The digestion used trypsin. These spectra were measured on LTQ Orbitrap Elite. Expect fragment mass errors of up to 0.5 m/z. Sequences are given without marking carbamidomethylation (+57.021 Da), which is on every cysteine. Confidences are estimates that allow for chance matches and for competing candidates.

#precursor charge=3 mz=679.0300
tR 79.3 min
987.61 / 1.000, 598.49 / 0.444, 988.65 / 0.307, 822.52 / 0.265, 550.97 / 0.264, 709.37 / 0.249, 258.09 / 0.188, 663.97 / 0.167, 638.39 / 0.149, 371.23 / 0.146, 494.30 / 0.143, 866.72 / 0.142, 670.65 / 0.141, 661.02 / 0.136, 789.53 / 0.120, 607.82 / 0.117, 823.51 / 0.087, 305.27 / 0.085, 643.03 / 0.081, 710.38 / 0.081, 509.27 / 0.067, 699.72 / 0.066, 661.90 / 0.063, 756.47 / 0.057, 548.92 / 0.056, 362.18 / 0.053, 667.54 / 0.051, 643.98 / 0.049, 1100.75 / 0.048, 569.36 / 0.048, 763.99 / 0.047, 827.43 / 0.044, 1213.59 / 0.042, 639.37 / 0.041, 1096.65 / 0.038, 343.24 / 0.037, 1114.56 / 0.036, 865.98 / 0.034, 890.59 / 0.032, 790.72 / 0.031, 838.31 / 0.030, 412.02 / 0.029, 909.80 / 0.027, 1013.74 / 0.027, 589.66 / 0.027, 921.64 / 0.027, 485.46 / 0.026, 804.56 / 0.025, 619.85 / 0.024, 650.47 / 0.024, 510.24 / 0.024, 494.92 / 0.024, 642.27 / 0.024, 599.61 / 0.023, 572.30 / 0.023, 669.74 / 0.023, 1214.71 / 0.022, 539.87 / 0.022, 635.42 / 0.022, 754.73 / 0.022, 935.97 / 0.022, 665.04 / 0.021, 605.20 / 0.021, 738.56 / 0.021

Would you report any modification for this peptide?
Negative.

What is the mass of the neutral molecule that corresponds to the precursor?
The neutral mass is 2034.068 Da, from (m/z − 1.00728) × 3.

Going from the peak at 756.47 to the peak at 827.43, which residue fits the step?
Here the gap is 70.96, a match for alanine (A) with its residue mass of 71.04.

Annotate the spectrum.
598.49 (b13-H2O^2); 822.52 (y8); 709.37 (y7); 663.97 (b14^2); 638.39 (y6); 607.82 (b13^2); 823.51 (y8 isotope); 305.27 (y3); 710.38 (y7 isotope); 509.27 (y5); 756.47 (b8); 362.18 (y4); 763.99 (b16^2); 827.43 (b9); 1213.59 (b13); 639.37 (y6 isotope); 1096.65 (b12-H2O); 343.24 (b4); 1114.56 (b12); 865.98 (b18^2); 921.64 (y9); 804.56 (y8-H2O); 510.24 (y5 isotope); 572.30 (b6); 1214.71 (b13 isotope)

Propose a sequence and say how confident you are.
VSVGQTAIAGETVLAEFGSAK
Confidence: near certain, 99%
Other candidates: none close